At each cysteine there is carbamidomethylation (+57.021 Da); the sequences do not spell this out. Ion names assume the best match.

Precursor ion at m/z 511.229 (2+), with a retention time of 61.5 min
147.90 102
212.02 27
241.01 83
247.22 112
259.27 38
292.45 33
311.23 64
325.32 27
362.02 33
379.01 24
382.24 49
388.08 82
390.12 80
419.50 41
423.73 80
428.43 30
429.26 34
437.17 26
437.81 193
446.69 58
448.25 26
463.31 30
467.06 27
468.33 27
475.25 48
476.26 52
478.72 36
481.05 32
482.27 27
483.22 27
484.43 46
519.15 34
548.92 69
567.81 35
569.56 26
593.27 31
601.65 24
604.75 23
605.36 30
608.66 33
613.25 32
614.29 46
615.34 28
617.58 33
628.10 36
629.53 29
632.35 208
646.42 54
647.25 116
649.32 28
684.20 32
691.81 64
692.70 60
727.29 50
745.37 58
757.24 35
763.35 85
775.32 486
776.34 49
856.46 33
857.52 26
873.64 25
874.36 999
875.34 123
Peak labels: {"y1+ +E": 147.90, "y2+ +V": 247.22, "y5+ +EKQ": 632.35, "y6+ +M": 763.35, "b3+ +[Acetyl]-SEM": 390.12, "b4+ +E": 519.15, "b5+ +K": 647.25, "b6+ +Q": 775.32, "b6++": 388.08, "b7+ +V": 874.36, "y5-H2O+": 614.29, "y6-H2O+": 745.37, "b2-H2O+": 241.01, "b6-H2O+": 757.24, "b7-H2O+": 856.46, "b7++ or y7-H2O++": 437.81, "b6+ 13C": 776.34}
Top hit: [Acetyl]-SEMEKQVE (99%)
Modifications: acetylation on the N-terminus
Calculated mass: 1020.4434 Da
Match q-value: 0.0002
Residues whose order the peaks leave open: S1-E2

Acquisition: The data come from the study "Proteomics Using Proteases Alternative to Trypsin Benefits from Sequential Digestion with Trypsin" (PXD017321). Organism: Schizosaccharomyces pombe OY26. Sample details: strain: oy26; material: whole cell lysate; extract: in-gel digest with GluC. Proteolysis: Glu-C. Acquisition details: instrument LTQ Orbitrap Elite, fragmentation CID. Expect fragment mass errors of up to 0.5 m/z.